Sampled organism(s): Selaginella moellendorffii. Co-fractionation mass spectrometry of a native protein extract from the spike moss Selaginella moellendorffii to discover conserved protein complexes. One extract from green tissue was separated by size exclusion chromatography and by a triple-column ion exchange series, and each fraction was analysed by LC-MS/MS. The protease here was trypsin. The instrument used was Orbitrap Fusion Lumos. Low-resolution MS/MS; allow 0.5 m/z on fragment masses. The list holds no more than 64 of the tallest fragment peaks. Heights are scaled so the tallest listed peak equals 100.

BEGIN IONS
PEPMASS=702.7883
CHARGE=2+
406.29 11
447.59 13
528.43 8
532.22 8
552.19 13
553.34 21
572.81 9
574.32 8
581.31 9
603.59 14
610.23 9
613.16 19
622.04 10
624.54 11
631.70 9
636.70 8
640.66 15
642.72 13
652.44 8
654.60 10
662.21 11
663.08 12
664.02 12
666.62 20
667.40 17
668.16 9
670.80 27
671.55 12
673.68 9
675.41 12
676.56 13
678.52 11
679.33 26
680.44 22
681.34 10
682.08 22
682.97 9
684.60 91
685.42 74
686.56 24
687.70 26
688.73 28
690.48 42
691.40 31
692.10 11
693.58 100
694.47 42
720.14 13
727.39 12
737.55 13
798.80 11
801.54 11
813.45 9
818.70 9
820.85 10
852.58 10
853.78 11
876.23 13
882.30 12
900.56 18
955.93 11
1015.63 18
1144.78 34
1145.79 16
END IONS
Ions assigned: {"406.29": "y(4)", "553.34": "y(5)", "624.54": "y(6)", "900.56": "y(8)", "1015.63": "y(9)", "1144.78": "y(10)", "652.44": "b(5)", "852.58": "b(7)", "693.58": "parent-H2O²⁺", "1145.79": "y(10)+i"}
Best candidate: MEEDM[Oxidation]EAFTSAK
Chance of being right: 0.99
PTMs: oxidation on M5
Molecular formula: C57H89N13O24S2
Calculated monoisotopic mass: 1403.5585 Da
Precursor error: +2.5 ppm
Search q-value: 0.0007
Protein: UspA domain-containing protein (SELMODRAFT_131474, D8S7K5)
Protein positions: 71-82
Observed mass: 1403.562 Da
Order not shown by the fragments: M1-E2, T9-K12